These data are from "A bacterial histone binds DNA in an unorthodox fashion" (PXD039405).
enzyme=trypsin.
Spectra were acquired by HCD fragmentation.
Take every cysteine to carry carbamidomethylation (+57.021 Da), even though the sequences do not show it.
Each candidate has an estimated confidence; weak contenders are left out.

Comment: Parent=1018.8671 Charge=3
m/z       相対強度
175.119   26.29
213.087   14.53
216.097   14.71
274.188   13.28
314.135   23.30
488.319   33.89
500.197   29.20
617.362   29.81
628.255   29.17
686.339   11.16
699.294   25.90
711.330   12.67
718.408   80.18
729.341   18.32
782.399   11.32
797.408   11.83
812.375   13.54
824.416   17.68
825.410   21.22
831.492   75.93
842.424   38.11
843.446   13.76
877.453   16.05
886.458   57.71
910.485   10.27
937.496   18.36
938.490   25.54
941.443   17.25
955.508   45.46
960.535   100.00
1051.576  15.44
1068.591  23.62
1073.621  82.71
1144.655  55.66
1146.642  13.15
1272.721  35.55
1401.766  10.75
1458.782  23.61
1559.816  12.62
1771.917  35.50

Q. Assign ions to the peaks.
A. [(175.119, "y1"), (274.188, "y2"), (488.319, "y4"), (617.362, "y5"), (718.408, "y6"), (831.492, "y7"), (960.535, "y8"), (1073.621, "y9"), (1144.655, "y10"), (1272.721, "y11"), (1401.766, "y12"), (1458.782, "y13"), (1559.816, "y14"), (1771.917, "y16"), (886.458, "y16++"), (729.341, "b7"), (842.424, "b8"), (955.508, "b9"), (1068.591, "b10"), (877.453, "y16-H2O++"), (711.330, "b7-H2O"), (824.416, "b8-H2O"), (937.496, "b9-H2O"), (938.490, "b9-NH3"), (1051.576, "b10-NH3"), (213.087, "internal-PD"), (216.097, "internal-NT"), (314.135, "internal-PDT"), (500.197, "internal-PDTGE"), (628.255, "internal-PDTGEQ")]

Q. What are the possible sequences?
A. LGVNTEDLLISQPDTGEQALEITETLVR
Probability: 99%

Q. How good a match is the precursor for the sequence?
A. The mass error is +0.9 ppm, as the calculated m/z is 1018.8662.

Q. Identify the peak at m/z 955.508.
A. mz=955.508; ion=b9; description=the first 9 residues (LGVNTEDLL), charge 1+

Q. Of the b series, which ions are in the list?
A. b7, b8, b9 and b10.

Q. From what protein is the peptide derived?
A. Protein RecA (recA, P62212, Bdellovibrio bacteriovorus), residues 117 to 144.